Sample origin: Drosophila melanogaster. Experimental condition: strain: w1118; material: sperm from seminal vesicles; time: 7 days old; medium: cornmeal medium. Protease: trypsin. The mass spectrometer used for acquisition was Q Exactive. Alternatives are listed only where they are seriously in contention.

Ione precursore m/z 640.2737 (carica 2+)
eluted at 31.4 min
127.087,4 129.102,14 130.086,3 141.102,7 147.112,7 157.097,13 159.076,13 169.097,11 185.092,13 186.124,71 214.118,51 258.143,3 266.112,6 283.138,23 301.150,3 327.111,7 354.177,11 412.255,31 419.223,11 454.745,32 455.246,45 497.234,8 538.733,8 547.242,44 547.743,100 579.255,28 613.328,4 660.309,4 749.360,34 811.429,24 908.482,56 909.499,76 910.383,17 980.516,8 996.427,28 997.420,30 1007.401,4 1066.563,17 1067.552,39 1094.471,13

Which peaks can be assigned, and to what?
147.112 is y1 +K, 419.223 is y4 +GSQ, 579.255 is y5 +C[Carbamidomethyl], 749.360 is y7 +GI, 996.427 is y9 +SC[Carbamidomethyl], 547.242 is y10^2+ +P, 129.102 is y1-H2O, 130.086 is y1-NH3, 258.143 is y2-NH3, 538.733 is y10-NH3^2+, 266.112 is b3-H2O, 159.076 is a2

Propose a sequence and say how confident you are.
DAPSC[Carbamidomethyl]GIC[Carbamidomethyl]GSQK (prob. 0.99)
Likely co-fragmented peptide: NVSAPPTGGSPPAK/2 at m/z 640.33, with 214.118 is b2, 301.150 is b3, 412.255 is y4, 613.328 is y7, 811.429 is y9, 908.482 is y10